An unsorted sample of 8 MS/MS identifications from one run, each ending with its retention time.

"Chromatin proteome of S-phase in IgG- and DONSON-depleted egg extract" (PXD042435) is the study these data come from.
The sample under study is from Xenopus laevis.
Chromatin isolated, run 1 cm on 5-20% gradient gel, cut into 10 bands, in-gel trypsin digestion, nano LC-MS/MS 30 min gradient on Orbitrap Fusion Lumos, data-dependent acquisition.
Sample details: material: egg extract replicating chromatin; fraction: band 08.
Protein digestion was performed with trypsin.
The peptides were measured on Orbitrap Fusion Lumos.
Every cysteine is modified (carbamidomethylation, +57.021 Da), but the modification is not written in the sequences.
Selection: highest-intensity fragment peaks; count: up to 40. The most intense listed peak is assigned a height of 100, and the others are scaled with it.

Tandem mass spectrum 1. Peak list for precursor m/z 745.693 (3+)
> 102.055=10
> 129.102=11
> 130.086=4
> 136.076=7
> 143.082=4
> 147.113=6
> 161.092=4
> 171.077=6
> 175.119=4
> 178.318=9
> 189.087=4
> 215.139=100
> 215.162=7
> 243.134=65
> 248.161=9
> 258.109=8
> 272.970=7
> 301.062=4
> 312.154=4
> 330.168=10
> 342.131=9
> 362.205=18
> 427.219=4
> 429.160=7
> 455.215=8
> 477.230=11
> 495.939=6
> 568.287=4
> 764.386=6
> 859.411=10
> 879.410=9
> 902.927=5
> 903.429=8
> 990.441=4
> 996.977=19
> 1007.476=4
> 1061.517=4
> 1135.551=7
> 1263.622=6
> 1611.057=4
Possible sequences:
* LESTSPDEIQKQDSSIDNTK [99%]
Fragment matches: a2+ at 215.139, b2+ at 243.134, y18++ at 996.977, y3+ at 362.205, y4+ at 477.230, y1-H2O+ at 129.102, y15++ at 859.411, b3+ at 330.168, immonium E at 102.055, y8+ at 879.410, y2+ at 248.161, PDE internal at 342.131, y16++ isotope at 903.429, PDEI internal at 455.215, y10+ at 1135.551, SPDE internal at 429.160, ST-H2O internal at 171.077, y11+ at 1263.622, y1+ at 147.113, y7+ at 764.386, y16++ at 902.927, y9+ at 1007.476, ST internal at 189.087, y10++ at 568.287, y9-NH3+ at 990.441, y1-NH3+ at 130.086, b3-H2O+ at 312.154, ST-CO internal at 161.092
Elution time: 16.1 minutes

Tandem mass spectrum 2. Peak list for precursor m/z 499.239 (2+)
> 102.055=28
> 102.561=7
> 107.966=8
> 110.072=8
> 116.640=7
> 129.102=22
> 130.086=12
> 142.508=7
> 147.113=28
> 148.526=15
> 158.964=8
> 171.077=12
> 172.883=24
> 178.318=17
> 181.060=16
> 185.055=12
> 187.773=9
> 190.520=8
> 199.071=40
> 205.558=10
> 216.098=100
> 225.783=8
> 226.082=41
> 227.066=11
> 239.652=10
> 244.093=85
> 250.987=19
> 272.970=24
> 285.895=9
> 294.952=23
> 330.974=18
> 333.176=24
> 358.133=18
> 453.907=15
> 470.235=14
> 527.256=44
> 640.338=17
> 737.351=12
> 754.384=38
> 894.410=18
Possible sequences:
* NENLGHGEK [99%]
Fragment matches: a2+ at 216.098, b2+ at 244.093, y5+ at 527.256, b2-H2O+ at 226.082, y7+ at 754.384, y1+ at 147.113, immonium E at 102.055, y3+ at 333.176, y1-H2O+ at 129.102, b3+ at 358.133, y6+ at 640.338, y4+ at 470.235, y1-NH3+ at 130.086, y7-NH3+ at 737.351, b2-NH3+ at 227.066, immonium H at 110.072
Elution time: 10.1 minutes

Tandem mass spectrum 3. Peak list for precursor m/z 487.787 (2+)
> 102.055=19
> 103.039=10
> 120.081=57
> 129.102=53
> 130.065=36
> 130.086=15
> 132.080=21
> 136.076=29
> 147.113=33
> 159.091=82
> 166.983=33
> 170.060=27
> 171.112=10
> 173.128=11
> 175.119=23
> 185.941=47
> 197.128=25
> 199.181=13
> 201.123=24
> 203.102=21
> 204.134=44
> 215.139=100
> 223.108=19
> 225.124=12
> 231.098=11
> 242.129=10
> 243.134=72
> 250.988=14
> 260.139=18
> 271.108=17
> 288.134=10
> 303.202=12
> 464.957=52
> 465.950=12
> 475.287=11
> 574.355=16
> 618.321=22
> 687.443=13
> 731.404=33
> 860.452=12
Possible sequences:
* WTLVTAVGK [99%]
Fragment matches: immonium W at 159.091, y1-H2O+ at 129.102, y2+ at 204.134, y1+ at 147.113, a2+ at 260.139, y6+ at 574.355, y1-NH3+ at 130.086, y7+ at 687.443, y3+ at 303.202, y5+ at 475.287, b2+ at 288.134
Elution time: 22.4 minutes

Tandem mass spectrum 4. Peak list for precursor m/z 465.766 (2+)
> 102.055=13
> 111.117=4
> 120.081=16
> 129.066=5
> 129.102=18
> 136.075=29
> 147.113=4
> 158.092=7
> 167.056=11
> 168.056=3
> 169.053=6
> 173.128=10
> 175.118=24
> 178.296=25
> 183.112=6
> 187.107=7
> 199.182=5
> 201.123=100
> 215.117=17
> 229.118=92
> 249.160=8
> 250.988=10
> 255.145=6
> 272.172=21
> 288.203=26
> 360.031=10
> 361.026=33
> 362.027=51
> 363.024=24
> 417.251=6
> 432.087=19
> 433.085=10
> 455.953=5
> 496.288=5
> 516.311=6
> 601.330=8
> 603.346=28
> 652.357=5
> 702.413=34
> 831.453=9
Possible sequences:
* VEVSVELR [99%]
Fragment matches: a2+ at 201.123, b2+ at 229.118, y6+ at 702.413, y5+ at 603.346, y2+ at 288.203, y1+ at 175.118, immonium E at 102.055, y7+ at 831.453, VS internal at 187.107, y1-NH3+ at 158.092, y4+ at 516.311
Elution time: 19.2 minutes

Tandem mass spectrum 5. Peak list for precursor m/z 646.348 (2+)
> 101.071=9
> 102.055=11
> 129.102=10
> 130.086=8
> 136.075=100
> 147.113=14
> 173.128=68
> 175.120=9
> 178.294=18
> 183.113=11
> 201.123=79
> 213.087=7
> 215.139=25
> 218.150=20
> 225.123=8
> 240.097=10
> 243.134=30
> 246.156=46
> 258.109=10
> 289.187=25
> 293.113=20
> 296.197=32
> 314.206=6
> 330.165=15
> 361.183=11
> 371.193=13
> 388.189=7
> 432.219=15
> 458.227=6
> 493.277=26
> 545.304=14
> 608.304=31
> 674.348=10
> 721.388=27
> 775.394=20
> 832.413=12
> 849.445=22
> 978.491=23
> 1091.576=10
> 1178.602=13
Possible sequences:
* ISLEQIDGFAAK [99%]
Fragment matches: b2+ at 201.123, a2+ at 173.128, b3-H2O+ at 296.197, y6+ at 608.304, LE internal at 243.134, y7+ at 721.388, y5+ at 493.277, y3+ at 289.187, LE-CO internal at 215.139, y9+ at 978.491, y8+ at 849.445, y2+ at 218.150, SLE internal at 330.165, y1+ at 147.113, y11+ at 1178.602, LEQ internal at 371.193, y8-NH3+ at 832.413, b2-H2O+ at 183.113, immonium E at 102.055, y1-H2O+ at 129.102, y10+ at 1091.576, EQ internal at 258.109, EQ-H2O internal at 240.097, immonium Q at 101.071, LE-H2O internal at 225.123, y1-NH3+ at 130.086, b3+ at 314.206, SLEQ internal at 458.227
Elution time: 23.5 minutes

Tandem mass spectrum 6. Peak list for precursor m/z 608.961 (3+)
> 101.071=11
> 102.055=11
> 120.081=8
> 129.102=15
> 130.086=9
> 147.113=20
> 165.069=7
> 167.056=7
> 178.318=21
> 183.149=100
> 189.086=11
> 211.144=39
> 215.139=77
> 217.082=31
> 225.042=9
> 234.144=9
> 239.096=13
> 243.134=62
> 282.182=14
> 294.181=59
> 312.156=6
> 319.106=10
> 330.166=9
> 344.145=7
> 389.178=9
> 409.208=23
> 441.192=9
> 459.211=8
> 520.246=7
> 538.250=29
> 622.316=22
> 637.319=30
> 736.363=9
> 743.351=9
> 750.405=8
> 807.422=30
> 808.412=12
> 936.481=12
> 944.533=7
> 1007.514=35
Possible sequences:
* LESELGNM[+15.9949]QGLVEDFK [99%]
Fragment matches: a2+ at 215.139, b2+ at 243.134, y2+ at 294.181, ES internal at 217.082, y7+ at 807.422, y5+ at 637.319, y4+ at 538.250, y3+ at 409.208, y1+ at 147.113, y1-H2O+ at 129.102, immonium E at 102.055, ES-CO internal at 189.086, immonium Q at 101.071, GNM[+15.9949] internal at 319.106, y1-NH3+ at 130.086, b3+ at 330.166, b7+ at 743.351, y6+ at 750.405, immonium F at 120.081, b4+ at 459.211, VED internal at 344.145, b3-H2O+ at 312.156
Elution time: 23.0 minutes

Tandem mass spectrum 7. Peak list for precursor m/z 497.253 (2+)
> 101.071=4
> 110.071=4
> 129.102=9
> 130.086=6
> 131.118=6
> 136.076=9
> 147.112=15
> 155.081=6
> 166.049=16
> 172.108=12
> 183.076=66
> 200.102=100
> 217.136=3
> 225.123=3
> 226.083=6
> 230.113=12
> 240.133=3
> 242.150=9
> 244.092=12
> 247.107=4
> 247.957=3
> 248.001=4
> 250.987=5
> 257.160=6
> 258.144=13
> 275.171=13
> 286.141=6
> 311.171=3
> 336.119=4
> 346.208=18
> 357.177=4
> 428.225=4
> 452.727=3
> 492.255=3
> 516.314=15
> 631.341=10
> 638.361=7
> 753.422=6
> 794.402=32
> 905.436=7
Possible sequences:
* AQYDGLAQK [99%]
Fragment matches: b2+ at 200.102, b2-NH3+ at 183.076, y7+ at 794.402, y3+ at 346.208, y1+ at 147.112, y5+ at 516.314, y2+ at 275.171, y2-NH3+ at 258.144, a2+ at 172.108, y6+ at 631.341, y1-H2O+ at 129.102, GLA internal at 242.150, immonium Y at 136.076, y8-NH3+ at 905.436, y1-NH3+ at 130.086, y2-H2O+ at 257.160, DGL internal at 286.141, YDG internal at 336.119, immonium Q at 101.071, DGLA internal at 357.177, y8-H2O++ at 452.727
Elution time: 14.2 minutes

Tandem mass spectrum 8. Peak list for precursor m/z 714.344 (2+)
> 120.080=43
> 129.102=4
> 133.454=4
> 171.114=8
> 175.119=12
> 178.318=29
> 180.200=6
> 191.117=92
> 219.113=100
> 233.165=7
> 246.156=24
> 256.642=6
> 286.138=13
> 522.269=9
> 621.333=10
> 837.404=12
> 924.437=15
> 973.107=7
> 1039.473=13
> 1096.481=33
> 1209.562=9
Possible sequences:
* AFLGDSTDVFEAR [99%]
Fragment matches: b2+ at 219.113, a2+ at 191.117, immonium F at 120.080, y10+ at 1096.481, y2+ at 246.156, y8+ at 924.437, LGD internal at 286.138, y9+ at 1039.473, y1+ at 175.119, y7+ at 837.404, y5+ at 621.333, y11+ at 1209.562, y4+ at 522.269
Elution time: 23.3 minutes